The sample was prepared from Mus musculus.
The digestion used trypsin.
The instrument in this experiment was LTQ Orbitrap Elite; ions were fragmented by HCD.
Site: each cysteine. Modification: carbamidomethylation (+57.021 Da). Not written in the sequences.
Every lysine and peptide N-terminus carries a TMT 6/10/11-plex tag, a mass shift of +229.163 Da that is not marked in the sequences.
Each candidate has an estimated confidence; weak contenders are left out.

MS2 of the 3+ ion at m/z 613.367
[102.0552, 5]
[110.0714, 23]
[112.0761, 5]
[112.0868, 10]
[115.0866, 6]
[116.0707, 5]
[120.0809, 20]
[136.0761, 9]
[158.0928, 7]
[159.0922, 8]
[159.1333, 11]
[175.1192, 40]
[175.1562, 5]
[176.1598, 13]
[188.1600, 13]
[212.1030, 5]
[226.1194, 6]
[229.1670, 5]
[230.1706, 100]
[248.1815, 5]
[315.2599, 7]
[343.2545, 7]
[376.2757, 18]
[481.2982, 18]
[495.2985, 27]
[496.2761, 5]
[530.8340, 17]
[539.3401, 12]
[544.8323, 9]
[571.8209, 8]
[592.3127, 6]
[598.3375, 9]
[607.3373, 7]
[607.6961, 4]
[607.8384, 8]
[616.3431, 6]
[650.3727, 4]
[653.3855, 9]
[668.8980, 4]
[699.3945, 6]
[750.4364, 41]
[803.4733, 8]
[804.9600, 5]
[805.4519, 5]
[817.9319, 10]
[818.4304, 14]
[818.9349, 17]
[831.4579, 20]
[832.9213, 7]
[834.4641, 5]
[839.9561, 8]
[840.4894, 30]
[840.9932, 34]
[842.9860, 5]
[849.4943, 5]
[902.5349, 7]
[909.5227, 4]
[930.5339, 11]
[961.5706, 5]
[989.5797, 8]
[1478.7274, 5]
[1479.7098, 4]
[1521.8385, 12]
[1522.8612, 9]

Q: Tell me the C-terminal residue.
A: The residue is lysine (K).

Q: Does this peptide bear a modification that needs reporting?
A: No modifications to list.

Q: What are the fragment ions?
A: 102.06: immonium E, 136.08: immonium Y, 230.17: whole tag, 315.26: a(1), 343.25: b(1), 376.28: y(1), 495.30: b(4)++, 539.34: y(2), 544.83: b(5)++, 607.70: precursor-NH3+++, 650.37: b(7)++, 653.39: y(3), 750.44: y(4), 849.49: y(5), 989.58: b(4)

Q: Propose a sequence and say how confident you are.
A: LCKEVPNYK (prob. 0.99)

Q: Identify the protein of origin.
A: Small ribosomal subunit protein eS25 (Rps25, P62852), residues 58 to 66.

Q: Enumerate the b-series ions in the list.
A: b1, b4, b5 and b7.